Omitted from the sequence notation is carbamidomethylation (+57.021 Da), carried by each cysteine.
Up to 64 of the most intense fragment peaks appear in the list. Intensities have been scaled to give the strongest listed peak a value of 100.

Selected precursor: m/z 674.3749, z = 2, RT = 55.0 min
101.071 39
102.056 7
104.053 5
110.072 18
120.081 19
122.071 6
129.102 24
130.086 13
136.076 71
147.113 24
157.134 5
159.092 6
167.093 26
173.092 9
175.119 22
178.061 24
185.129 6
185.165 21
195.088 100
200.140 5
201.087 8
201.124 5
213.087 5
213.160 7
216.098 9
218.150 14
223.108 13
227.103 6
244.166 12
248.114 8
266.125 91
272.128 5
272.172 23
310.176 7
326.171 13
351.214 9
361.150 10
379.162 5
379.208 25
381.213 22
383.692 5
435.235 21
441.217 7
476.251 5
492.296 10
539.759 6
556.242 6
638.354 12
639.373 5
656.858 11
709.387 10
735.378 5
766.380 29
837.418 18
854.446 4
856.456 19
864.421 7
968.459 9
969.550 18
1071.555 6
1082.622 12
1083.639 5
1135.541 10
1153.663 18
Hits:
#1 GHAILFASGIYAK	0.70
#2 GHALLFASGIYAK	0.30
Leucine and isoleucine cannot be told apart here.
Precursor neutral mass: 1346.735 Da
Marked peaks (best match):
101.071 39 ?
102.056 7 ?
104.053 5 ?
110.072 18 immonium H
120.081 19 immonium F
122.071 6 ?
129.102 24 y1-H2O
130.086 13 y1-NH3
136.076 71 immonium Y
147.113 24 y1
157.134 5 internal-AI-CO
159.092 6 ?
167.093 26 a2
173.092 9 ?
175.119 22 ?
178.061 24 ?
185.129 6 internal-AI
185.165 21 ?
195.088 100 b2
200.140 5 y2-H2O
201.087 8 ?
201.124 5 y2-NH3
213.087 5 ?
213.160 7 ?
216.098 9 internal-ASG
218.150 14 y2
223.108 13 ?
227.103 6 ?
244.166 12 ?
248.114 8 b3-H2O
266.125 91 b3
272.128 5 ?
272.172 23 ?
310.176 7 ?
326.171 13 ?
351.214 9 a4
361.150 10 ?
379.162 5 ?
379.208 25 b4
381.213 22 y3
383.692 5 ?
435.235 21 ?
441.217 7 ?
476.251 5 ?
492.296 10 b5
539.759 6 ?
556.242 6 ?
638.354 12 y6
639.373 5 ?
656.858 11 ?
709.387 10 y7
735.378 5 ?
766.380 29 ?
837.418 18 ?
854.446 4 b9
856.456 19 y8
864.421 7 ?
968.459 9 ?
969.550 18 y9
1071.555 6 ?
1082.622 12 y10
1083.639 5 ?
1135.541 10 ?
1153.663 18 y11
Probable second peptide in the scan: YSQMAPLDMYK (2+), giving y2 at 310.176, b3 at 379.162, y3 at 441.217, y4 at 556.242, y6 at 766.380, y7 at 837.418, y8 at 968.459

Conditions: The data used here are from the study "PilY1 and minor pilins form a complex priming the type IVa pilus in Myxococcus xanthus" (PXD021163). Taxonomy: Myxococcus xanthus DK 1622. The sample: strain: DK1622 derivative. Protease used: trypsin. Mass spectrometer: Q Exactive.